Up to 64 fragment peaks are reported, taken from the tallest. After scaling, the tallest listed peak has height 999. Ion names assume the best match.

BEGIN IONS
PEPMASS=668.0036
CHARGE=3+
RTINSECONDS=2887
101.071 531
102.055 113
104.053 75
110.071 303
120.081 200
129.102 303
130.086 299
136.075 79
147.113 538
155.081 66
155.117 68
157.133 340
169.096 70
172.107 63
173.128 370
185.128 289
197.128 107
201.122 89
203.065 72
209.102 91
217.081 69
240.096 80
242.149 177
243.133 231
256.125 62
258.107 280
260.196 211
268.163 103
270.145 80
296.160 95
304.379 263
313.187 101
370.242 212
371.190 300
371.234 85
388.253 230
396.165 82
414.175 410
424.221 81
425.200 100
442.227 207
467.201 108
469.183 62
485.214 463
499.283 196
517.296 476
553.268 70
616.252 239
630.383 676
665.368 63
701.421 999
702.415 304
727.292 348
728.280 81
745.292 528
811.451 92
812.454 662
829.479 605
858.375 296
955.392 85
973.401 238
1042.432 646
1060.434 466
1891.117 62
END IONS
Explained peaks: -
Best candidate: unidentified

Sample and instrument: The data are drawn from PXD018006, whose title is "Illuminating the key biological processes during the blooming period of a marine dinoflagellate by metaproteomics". The sample was obtained from Prorocentrum donghaiense. Conditions of this sample: material: cells (field phytoplankton); setting: coastal sea, dinoflagellate bloom area; extract: tryptic peptides, high-pH reversed-phase fraction. The digesting enzyme was trypsin. The instrument in this experiment was Q Exactive HF; ions were fragmented by HCD.